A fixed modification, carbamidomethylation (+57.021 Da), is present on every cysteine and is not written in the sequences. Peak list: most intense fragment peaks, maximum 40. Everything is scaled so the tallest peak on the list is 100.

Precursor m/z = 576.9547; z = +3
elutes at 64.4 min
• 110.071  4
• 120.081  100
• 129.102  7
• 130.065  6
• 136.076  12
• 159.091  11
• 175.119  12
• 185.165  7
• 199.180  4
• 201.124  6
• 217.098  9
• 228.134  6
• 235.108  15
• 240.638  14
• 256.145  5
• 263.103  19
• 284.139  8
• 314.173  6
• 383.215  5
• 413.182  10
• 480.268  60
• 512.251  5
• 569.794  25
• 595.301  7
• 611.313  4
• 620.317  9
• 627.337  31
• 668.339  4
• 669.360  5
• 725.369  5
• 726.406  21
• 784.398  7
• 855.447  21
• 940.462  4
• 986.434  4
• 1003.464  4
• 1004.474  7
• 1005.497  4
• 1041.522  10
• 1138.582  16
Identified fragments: 175.119 y1, 383.215 y3, 480.268 y4, 240.638 y4^2, 627.337 y5, 314.173 y5^2, 726.406 y6, 855.447 y7, 1041.522 y8, 1138.582 y9, 569.794 y9^2, 620.317 y10^2, 263.103 b2, 611.313 y10-H2O^2, 668.339 y11-H2O^2, 725.369 y12-NH3^2, 986.434 b8-NH3, 235.108 a2, 228.134 int(LN), 256.145 int(PW-CO), 284.139 int(PW), 413.182 int(PWE), 512.251 int(PWEV), 110.071 imm H, 120.081 imm F, 159.091 imm W
Assignment: FDLNTPWEVFPAHR
Confidence: firm
Modified residues: none | Monoisotopic mass: 1727.8420 Da | Matched intensity: 83% | Bonds covered: 10 of 13 | Stretches of unproven order: F1-D2, L3-N4, A12-H13

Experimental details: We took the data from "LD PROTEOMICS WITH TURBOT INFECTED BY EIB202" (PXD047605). Source organism: Scophthalmus maximus. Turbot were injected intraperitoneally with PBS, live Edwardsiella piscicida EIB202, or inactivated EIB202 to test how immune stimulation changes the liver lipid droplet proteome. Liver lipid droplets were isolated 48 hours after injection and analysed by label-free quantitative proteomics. Conditions of this sample: material: liver lipid droplets; time: 48 hours post-injection; treatment: PBS injection (control). The digestion used trypsin. MS instrument: Q Exactive HF | fragmentation: HCD.